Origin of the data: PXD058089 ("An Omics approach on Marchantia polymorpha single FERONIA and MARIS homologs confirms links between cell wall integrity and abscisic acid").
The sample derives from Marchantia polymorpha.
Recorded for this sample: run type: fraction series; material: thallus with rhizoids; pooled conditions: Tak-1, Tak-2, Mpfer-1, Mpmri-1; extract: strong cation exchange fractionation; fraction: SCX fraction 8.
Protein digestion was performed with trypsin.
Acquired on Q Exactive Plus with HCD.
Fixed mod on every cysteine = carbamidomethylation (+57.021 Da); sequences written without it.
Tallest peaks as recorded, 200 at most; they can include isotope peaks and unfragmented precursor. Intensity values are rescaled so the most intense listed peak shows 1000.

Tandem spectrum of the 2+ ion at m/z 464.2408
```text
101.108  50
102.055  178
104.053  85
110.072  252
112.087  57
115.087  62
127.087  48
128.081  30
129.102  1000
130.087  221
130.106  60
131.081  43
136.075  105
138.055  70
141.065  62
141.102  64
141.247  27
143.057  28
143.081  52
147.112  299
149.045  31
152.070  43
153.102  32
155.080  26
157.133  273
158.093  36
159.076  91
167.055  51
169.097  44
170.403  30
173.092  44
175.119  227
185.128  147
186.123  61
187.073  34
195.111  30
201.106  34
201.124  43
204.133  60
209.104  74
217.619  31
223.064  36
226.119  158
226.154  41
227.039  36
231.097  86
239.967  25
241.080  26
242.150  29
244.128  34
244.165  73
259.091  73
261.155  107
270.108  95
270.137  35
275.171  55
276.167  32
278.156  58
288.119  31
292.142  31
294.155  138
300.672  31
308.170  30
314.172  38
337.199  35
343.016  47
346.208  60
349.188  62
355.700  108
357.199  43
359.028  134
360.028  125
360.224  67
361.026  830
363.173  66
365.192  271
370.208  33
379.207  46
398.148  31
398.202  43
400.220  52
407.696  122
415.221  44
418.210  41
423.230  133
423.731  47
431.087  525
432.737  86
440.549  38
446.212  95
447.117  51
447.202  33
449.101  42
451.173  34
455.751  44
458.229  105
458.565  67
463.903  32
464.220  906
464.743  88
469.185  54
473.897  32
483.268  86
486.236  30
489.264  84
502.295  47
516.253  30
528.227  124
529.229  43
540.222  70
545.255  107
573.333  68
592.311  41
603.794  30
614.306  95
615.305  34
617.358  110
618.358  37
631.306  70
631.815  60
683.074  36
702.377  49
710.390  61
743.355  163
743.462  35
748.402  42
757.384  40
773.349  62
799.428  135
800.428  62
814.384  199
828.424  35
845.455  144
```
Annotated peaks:
- 101.108: imm K
- 102.055: imm E
- 104.053: imm M
- 110.072: imm H
- 129.102: y1-18
- 130.087: y1-17
- 130.106: y1-18 M+1
- 147.112: y1
- 157.133: a2
- 185.128: b2
- 186.123: y2-18
- 204.133: y2
- 275.171: y3
- 314.172: b3
- 346.208: y4
- 363.173: y7-18^2+
- 398.148: int(EMH)
- 407.696: y8^2+
- 469.185: int(AEMH)
- 483.268: y5
- 614.306: y6
- 615.305: y6 M+1
- 743.355: y7
- 814.384: y8
Best match: LAEMHAAGK (firm)
PTMs: none
Molecular formula: C39H66N12O12S
Mass error: +2.9 ppm
Matched intensity: 30%
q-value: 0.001
Measured neutral mass: 926.467 Da